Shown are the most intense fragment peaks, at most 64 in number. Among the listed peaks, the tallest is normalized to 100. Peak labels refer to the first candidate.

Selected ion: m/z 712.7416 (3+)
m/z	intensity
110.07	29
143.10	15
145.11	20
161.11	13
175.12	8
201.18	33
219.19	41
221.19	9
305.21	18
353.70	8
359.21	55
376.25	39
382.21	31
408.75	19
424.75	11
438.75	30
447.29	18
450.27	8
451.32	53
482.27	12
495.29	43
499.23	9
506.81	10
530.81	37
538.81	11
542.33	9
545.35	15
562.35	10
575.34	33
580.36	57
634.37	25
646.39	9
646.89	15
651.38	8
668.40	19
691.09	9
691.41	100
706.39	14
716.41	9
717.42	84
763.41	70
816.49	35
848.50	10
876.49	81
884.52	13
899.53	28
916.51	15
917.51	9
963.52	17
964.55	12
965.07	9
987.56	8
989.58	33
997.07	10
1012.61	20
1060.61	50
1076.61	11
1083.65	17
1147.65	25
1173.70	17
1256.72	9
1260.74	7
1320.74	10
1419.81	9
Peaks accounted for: 451.32 -> y1 +K(itraq8); 580.36 -> y2 +E; 717.42 -> y3 +H; 359.21 -> y3++; 816.49 -> y4 +V; 408.75 -> y4++; 963.52 -> y5 +M(ox); 482.27 -> y5++; 1076.61 -> y6 +L; 538.81 -> y6++; 1147.65 -> y7 +A; 1260.74 -> y8 +L; 376.25 -> b1 +(itraq8)-A; 447.29 -> b2 +A; 575.34 -> b3 +Q; 706.39 -> b4 +M; 763.41 -> b5 +G; 876.49 -> b6 +I; 989.58 -> b7 +L; 1060.61 -> b8 +A; 1173.70 -> b9 +L; 1320.74 -> b10 +M(ox); 1419.81 -> b11 +V; 562.35 -> y2-H2O; 899.53 -> y5-CH4SO; 1012.61 -> y6-CH4SO; 506.81 -> y6-CH4SO++; 1083.65 -> y7-CH4SO; 848.50 -> a6; 691.41 -> parent-CH4SO+++; 110.07 -> imm H; 305.21 -> tag ion
Possible peptides: {"(itraq8)-AAQMGILALM(ox)VHEK(itraq8)": "99%"}
Chemical formula: C80[13C]14H162N24[15N]2O25S2
Error: -1.2 ppm
Bond coverage: 13 of 13
Neutral mass: 2135.203 Da
Order taken from the database: none

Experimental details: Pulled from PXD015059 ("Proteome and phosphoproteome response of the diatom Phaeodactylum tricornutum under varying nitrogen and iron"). The sample was prepared from Phaeodactylum tricornutum. Sample conditions: material: cells. Proteins were digested with trypsin. The measurements were made on LTQ Orbitrap Velos.